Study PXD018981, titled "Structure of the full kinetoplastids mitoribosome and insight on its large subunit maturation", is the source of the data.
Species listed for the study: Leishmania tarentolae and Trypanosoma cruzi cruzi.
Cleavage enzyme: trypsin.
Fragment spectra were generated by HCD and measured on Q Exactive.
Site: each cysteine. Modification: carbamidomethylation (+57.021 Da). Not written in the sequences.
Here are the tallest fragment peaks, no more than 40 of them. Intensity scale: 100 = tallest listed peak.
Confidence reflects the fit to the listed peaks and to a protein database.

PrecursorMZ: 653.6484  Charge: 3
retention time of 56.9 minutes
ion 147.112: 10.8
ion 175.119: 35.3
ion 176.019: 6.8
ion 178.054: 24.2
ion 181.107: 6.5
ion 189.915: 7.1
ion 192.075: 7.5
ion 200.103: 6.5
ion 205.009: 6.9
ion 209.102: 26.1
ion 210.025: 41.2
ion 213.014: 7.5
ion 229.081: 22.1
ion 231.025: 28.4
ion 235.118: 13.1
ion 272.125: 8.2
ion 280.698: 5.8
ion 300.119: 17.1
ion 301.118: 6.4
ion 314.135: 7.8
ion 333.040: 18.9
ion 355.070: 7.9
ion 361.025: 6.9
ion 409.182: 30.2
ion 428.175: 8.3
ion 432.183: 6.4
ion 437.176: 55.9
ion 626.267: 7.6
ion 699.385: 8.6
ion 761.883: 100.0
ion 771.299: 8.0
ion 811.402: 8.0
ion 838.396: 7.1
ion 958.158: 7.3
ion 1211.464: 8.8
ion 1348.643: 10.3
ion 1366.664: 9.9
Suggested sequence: (+42.01)-ADAHPSENPAVEAPRAER 90%
Chemical formula: C81H127N27O30 | Calculated monoisotopic mass: 1957.9242 Da | Cleavages seen: 5 of 17 | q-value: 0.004 | Source protein: Small ribosomal subunit protein uS5 (LtaPh_3204800, A0A640KQS2) | Protein positions: 2-19 | Measured neutral mass: 1957.923 Da
Ion assignments: 175.119 (y1), 181.107 (AH-28 internal), 209.102 (AH internal), 229.081 (b2), 235.118 (HP internal), 272.125 (a3), 300.119 (b3), 314.135 (PSE internal), 409.182 (a4), 428.175 (PSEN internal), 437.176 (b4), 699.385 (y6), 761.883 (y14^2+), 811.402 (y7-17)